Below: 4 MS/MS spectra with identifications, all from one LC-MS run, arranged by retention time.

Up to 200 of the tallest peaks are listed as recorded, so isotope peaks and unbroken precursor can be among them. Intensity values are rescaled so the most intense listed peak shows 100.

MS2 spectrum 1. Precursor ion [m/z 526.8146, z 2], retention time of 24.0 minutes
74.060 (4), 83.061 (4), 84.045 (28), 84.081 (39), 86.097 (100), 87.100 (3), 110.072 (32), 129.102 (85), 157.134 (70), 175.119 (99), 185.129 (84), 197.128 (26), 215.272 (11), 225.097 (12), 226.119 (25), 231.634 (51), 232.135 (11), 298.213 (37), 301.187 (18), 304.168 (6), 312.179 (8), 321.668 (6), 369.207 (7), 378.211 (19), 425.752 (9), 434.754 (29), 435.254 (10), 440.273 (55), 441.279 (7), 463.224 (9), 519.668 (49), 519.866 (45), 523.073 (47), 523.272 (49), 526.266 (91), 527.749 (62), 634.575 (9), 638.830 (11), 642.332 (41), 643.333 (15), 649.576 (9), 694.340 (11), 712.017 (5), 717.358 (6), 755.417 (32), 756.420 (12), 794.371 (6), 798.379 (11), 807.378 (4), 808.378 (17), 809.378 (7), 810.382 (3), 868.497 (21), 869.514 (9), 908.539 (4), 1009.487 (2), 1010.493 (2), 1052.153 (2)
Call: ALLLSDHRK
Certainty: high
Alternative assignments: none found
Chemical formula: C46H81N15O13 | Bond coverage: 4 of 8 | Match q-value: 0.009 | Organism: Mus musculus | Stretches of unproven order: A1-L2, S5-D6, H7-K9
Matched peaks:
| m/z | ion |
|---|---|
| 84.081 | imm. K-NH3 |
| 86.097 | imm. L/I |
| 87.100 | imm. L/I isotope |
| 110.072 | imm. H |
| 129.102 | y1-H2O |
| 157.134 | a2 |
| 185.129 | b2 |
| 298.213 | b3 |
| 321.668 | y5++ |
| 369.207 | y6-H2O++ |
| 378.211 | y6++ |
| 425.752 | y7-H2O++ |
| 434.754 | y7++ |
| 435.254 | y7++ isotope |
| 440.273 | y3 |
| 441.279 | y3 isotope |
| 642.332 | y5 |
| 643.333 | y5 isotope |
| 755.417 | y6 |
| 756.420 | y6 isotope |
| 868.497 | y7 |

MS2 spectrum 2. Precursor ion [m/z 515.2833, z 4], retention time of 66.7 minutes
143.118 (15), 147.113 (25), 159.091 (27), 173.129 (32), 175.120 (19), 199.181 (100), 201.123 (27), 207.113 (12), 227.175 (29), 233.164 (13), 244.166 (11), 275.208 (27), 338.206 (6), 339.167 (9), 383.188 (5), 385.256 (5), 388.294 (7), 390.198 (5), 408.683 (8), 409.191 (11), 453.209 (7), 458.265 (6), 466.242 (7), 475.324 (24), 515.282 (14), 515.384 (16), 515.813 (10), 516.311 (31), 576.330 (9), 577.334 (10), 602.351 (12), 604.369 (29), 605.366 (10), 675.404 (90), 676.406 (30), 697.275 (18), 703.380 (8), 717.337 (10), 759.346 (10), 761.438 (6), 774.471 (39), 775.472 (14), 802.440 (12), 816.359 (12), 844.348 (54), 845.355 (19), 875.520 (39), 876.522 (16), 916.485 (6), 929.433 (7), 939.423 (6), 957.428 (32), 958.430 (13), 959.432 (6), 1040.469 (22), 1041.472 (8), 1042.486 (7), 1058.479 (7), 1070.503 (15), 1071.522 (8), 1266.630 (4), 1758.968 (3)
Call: LLSVEHEDFLTVAESLKK
Certainty: very high
Alternative assignments: none found
Chemical formula: C93H152N22O30 | Bond coverage: 9 of 17 | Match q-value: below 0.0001 | Organism: Mus musculus | Stretches of unproven order: S3-L10
Matched peaks:
| m/z | ion |
|---|---|
| 147.113 | y1 |
| 173.129 | internal LS-CO |
| 199.181 | a2 |
| 201.123 | internal LS |
| 227.175 | b2 |
| 275.208 | y2 |
| 338.206 | y6++ |
| 388.294 | y3 |
| 453.209 | internal SVEH |
| 475.324 | y4 |
| 515.282 | precursor++++ |
| 604.369 | y5 |
| 675.404 | y6 |
| 676.406 | y6 isotope |
| 774.471 | y7 |
| 775.472 | y7 isotope |
| 875.520 | y8 |
| 876.522 | y8 isotope |
| 1266.630 | b11-H2O |

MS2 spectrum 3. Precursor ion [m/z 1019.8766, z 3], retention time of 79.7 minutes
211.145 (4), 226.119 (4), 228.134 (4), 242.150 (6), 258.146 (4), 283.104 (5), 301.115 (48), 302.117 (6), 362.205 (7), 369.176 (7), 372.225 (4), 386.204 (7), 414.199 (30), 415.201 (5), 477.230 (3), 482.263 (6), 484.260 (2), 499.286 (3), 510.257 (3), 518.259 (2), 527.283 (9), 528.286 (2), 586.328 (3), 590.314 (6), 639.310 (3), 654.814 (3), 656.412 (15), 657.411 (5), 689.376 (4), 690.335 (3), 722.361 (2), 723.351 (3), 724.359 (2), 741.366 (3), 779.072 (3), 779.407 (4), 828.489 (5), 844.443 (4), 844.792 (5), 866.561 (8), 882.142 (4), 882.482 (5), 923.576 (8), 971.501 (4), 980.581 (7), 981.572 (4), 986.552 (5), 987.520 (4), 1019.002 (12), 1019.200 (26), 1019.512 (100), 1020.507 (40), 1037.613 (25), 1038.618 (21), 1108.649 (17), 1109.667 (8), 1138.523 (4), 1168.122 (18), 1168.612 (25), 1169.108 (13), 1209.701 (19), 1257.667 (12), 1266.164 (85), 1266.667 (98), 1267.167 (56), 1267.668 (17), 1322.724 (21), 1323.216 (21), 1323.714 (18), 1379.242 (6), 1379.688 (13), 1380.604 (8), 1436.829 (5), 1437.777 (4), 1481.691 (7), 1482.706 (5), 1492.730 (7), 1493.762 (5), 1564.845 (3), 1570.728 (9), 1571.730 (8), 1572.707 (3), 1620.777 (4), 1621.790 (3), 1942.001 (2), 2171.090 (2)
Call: DGQILPVPNVVVRDVACGANHTLVLDSQK
Certainty: high
Alternative assignments: none found
Chemical formula: C132H221N39O42S | Bond coverage: 8 of 28 | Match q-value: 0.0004 | Organism: Mus musculus | Stretches of unproven order: D1-Q3, P6-V7, P8-L23, S27-K29
Matched peaks:
| m/z | ion |
|---|---|
| 211.145 | internal LP |
| 242.150 | internal QI |
| 258.146 | y2-NH3 |
| 283.104 | b3-H2O |
| 301.115 | b3 |
| 302.117 | b3 isotope |
| 362.205 | y3 |
| 386.204 | a4 |
| 414.199 | b4 |
| 415.201 | b4 isotope |
| 477.230 | y4 |
| 499.286 | a5 |
| 510.257 | b5-NH3 |
| 527.283 | b5 |
| 528.286 | b5 isotope |
| 590.314 | y5 |
| 689.376 | y6 |
| 1168.122 | y22++ |
| 1257.667 | y24-NH3++ |
| 1266.164 | y24++ |
| 1266.667 | y24++ isotope |
| 1267.167 | y24++ 2nd isotope |
| 1267.668 | y24++ 3rd isotope |
| 1322.724 | y25++ |
| 1323.216 | y25++ isotope |
| 1323.714 | y25++ 2nd isotope |
| 1379.242 | y26++ |

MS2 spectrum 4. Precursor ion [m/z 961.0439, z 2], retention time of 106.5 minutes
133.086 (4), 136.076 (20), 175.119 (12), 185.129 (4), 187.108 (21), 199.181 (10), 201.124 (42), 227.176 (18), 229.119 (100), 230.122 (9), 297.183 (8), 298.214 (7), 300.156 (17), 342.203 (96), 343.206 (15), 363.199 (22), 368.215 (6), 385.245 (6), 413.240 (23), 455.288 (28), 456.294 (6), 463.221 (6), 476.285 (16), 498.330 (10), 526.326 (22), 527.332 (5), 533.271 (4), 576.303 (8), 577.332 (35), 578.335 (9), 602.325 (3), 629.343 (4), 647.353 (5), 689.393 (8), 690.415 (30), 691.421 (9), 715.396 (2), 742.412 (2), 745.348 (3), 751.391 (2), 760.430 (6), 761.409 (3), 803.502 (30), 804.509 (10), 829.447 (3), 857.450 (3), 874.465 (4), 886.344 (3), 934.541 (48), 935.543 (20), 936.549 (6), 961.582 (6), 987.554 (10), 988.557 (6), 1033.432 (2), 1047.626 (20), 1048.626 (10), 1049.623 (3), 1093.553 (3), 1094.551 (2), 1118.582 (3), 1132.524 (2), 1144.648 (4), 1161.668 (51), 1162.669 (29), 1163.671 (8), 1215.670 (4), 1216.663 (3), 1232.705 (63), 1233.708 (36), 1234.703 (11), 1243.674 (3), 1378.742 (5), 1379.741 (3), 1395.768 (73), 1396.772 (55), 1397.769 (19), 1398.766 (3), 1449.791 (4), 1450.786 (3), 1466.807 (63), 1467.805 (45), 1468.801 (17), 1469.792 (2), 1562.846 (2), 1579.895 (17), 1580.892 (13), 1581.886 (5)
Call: DLLLAYANLMLLTLSTR
Certainty: very high
Alternative assignments: none found
Chemical formula: C87H149N21O25S | Bond coverage: 14 of 16 | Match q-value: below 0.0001 | Organism: Mus musculus | Stretches of unproven order: D1-L2, S15-T16
Matched peaks:
| m/z | ion |
|---|---|
| 136.076 | imm. Y |
| 175.119 | y1 |
| 185.129 | internal LA |
| 199.181 | internal LL-CO |
| 201.124 | a2 |
| 227.176 | internal LL |
| 229.119 | b2 |
| 230.122 | b2 isotope |
| 298.214 | internal LLA |
| 342.203 | b3 |
| 343.206 | b3 isotope |
| 363.199 | y3 |
| 455.288 | b4 |
| 456.294 | b4 isotope |
| 476.285 | y4 |
| 498.330 | a5 |
| 526.326 | b5 |
| 527.332 | b5 isotope |
| 577.332 | y5 |
| 578.335 | y5 isotope |
| 689.393 | b6 |
| 690.415 | y6 |
| 691.421 | y6 isotope |
| 742.412 | b7-H2O |
| 760.430 | b7 |
| 803.502 | y7 |
| 804.509 | y7 isotope |
| 857.450 | b8-NH3 |
| 874.465 | b8 |
| 934.541 | y8 |
| 935.543 | y8 isotope |
| 936.549 | y8 2nd isotope |
| 987.554 | b9 |
| 988.557 | b9 isotope |
| 1047.626 | y9 |
| 1048.626 | y9 isotope |
| 1049.623 | y9 2nd isotope |
| 1144.648 | y10-NH3 |
| 1161.668 | y10 |
| 1162.669 | y10 isotope |
| 1163.671 | y10 2nd isotope |
| 1215.670 | y11-NH3 |
| 1232.705 | y11 |
| 1233.708 | y11 isotope |
| 1234.703 | y11 2nd isotope |
| 1378.742 | y12-NH3 |
| 1379.741 | y12-NH3 isotope |
| 1395.768 | y12 |
| 1396.772 | y12 isotope |
| 1397.769 | y12 2nd isotope |
| 1398.766 | y12 3rd isotope |
| 1449.791 | y13-NH3 |
| 1450.786 | y13-NH3 isotope |
| 1466.807 | y13 |
| 1467.805 | y13 isotope |
| 1468.801 | y13 2nd isotope |
| 1469.792 | y13 3rd isotope |
| 1579.895 | y14 |
| 1580.892 | y14 isotope |
| 1581.886 | y14 2nd isotope |

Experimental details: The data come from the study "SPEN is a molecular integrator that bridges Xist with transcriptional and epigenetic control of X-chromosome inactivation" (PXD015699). Species: Mus musculus. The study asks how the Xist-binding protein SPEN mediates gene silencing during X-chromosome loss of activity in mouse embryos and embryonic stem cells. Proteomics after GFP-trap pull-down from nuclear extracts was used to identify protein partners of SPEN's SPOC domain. Sample conditions: material: nuclear extract; extract: GFP-trap immunoprecipitate. Enzyme used for proteolysis: trypsin. How were the spectra acquired? On Q Exactive HF-X, using HCD.